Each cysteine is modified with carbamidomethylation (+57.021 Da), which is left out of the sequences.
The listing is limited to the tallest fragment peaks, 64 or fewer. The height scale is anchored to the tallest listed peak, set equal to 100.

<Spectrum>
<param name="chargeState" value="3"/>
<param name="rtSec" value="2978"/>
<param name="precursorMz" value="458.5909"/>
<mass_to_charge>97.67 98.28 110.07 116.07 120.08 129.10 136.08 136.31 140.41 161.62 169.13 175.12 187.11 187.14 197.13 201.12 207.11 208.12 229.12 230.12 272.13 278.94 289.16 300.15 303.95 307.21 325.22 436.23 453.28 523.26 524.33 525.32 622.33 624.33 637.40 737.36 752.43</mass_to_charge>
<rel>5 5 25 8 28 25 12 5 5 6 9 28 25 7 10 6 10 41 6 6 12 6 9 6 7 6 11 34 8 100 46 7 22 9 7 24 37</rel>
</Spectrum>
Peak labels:
175.12,y_1
289.16,y_2
436.23,y_3
523.26,y_4
622.33,y_5
737.36,y_6
325.22,b_3
453.28,b_5
524.33,b_6
637.40,b_7
752.43,b_8
272.13,y_2-NH3
307.21,b_3-H2O
169.13,internal PV-CO
187.11,internal VS
197.13,internal PV
201.12,internal LD-CO
229.12,internal LD
300.15,internal ALD
120.08,imm. F
Candidate peptides:
- KPVAGALDVSFNR (prob. 0.99)
Mods: none
Formula: C61H100N18O18
Error: +3.3 ppm
Backbone bonds with an ion: 9 of 12
Precursor neutral mass: 1372.751 Da
Order not fixed by the main ion series: K1-V3, A4-G5

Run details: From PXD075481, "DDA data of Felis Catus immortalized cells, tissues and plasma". Taxonomy: Felis catus. Conditions of this sample: material: brain tissue; health: healthy. For digestion, trypsin was used. Instrument = Q Exactive HF; fragmentation = HCD.